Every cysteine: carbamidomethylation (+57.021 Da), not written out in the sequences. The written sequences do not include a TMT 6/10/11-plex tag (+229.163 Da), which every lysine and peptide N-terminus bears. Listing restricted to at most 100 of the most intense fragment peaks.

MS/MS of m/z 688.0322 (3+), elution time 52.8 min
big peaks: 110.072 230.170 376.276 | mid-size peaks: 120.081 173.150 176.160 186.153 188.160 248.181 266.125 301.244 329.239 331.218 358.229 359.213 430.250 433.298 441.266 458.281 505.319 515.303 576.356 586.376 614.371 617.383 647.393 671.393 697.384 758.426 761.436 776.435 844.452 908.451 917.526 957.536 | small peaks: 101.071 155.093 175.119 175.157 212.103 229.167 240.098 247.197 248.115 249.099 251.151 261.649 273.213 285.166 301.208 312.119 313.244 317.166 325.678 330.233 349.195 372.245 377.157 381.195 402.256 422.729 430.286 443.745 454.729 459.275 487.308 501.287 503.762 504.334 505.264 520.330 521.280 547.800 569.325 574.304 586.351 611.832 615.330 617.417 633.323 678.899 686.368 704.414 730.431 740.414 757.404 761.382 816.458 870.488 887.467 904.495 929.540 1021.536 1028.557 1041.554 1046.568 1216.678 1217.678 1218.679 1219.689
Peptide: QM[+15.9949]QQFIHQEAAEK (confident, 99%)
PTMs: oxidation on M2 | Molecular formula: C84[13C]8H146N22[15N]2O27S | Theoretical neutral mass: 2061.0719 Da | Precursor error: +1.4 ppm | Matched intensity: 49% | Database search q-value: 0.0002 | Precursor neutral mass: 2061.075 Da | Stretches of unproven order: none
Ion assignments: 101.07 -> immonium Q, 110.07 -> immonium H, 120.08 -> immonium F, 230.17 -> intact tag, 330.23 -> a1, 358.23 -> b1, 376.28 -> y1, 441.27 -> b2-64, 443.75 -> y6-18^2+, 487.31 -> y2-18, 505.26 -> b2, 505.32 -> y2, 521.28 -> y7^2+, 569.33 -> b3-64, 576.36 -> y3, 633.32 -> b3, 647.39 -> y4, 697.38 -> b4-64, 758.43 -> y5-18, 761.38 -> b4, 776.44 -> y5, 844.45 -> b5-64, 887.47 -> y6-17, 904.50 -> y6, 908.45 -> b5, 957.54 -> b6-64, 1021.54 -> b6, 1041.55 -> y7
Apparently also in the isolation window: VEGVGSPSGK (2+), giving 433.30 -> y2, 458.28 -> b2, 515.30 -> b3, 520.33 -> y3, 614.37 -> b4, 617.38 -> y4, 671.39 -> b5, 704.41 -> y5, 761.44 -> y6, 917.53 -> y8, 1046.57 -> y9

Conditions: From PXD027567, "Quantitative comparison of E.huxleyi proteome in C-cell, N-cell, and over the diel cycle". Organism(s): Emiliania huxleyi. The proteins had been digested by trypsin. Fragmentation by HCD; spectra measured on Q Exactive HF.